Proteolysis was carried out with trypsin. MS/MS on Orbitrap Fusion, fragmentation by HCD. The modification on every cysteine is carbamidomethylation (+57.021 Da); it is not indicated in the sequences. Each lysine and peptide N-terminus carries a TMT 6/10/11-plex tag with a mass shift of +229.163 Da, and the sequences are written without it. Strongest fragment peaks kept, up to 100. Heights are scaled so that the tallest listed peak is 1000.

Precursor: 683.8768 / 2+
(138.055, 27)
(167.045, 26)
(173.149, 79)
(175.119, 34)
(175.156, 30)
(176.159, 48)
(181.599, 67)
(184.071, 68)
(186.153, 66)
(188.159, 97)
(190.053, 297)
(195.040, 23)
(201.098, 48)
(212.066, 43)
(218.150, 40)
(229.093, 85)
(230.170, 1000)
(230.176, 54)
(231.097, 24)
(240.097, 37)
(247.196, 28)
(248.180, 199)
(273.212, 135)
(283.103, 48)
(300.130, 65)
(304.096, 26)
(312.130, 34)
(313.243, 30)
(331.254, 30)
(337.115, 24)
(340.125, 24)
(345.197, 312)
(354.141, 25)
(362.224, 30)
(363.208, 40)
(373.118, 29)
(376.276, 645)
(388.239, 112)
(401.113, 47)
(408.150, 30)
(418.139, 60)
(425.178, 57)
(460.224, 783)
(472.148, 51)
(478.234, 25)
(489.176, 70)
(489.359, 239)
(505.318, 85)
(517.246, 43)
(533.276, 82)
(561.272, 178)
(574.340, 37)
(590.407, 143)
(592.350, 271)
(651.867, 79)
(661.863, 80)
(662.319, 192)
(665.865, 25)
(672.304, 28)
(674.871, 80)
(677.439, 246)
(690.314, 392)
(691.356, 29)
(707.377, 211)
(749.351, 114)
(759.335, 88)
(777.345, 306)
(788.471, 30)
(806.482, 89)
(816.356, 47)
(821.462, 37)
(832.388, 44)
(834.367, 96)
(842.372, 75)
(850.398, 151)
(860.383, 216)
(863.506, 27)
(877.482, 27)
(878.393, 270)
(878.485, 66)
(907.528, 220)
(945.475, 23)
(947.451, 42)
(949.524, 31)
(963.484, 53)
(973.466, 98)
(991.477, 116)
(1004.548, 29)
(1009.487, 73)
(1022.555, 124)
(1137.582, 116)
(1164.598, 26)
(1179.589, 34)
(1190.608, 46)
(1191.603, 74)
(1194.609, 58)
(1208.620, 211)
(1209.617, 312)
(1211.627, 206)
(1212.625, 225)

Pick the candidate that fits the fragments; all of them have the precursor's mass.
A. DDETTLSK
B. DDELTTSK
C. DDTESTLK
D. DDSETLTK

The answer is C, DDTESTLK. Per candidate, the matched b and y ions number 8 for A, 6 for B, 14 for C and 8 for D.

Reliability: 99%
Ion assignments: 376.276 -> y_1, 489.359 -> y_2, 590.407 -> y_3, 677.439 -> y_4, 806.482 -> y_5, 907.528 -> y_6, 1022.555 -> y_7, 345.197 -> b_1, 460.224 -> b_2, 561.272 -> b_3, 690.314 -> b_4, 777.345 -> b_5, 878.393 -> b_6, 991.477 -> b_7, 788.471 -> y_5-H2O, 1004.548 -> y_7-H2O, 672.304 -> b_4-H2O, 759.335 -> b_5-H2O, 860.383 -> b_6-H2O, 973.466 -> b_7-H2O, 533.276 -> a_3, 662.319 -> a_4, 749.351 -> a_5, 850.398 -> a_6, 963.484 -> a_7, 674.871 -> precursor-H2O++, 231.097 -> internal-TE, 230.170 -> cleaved tag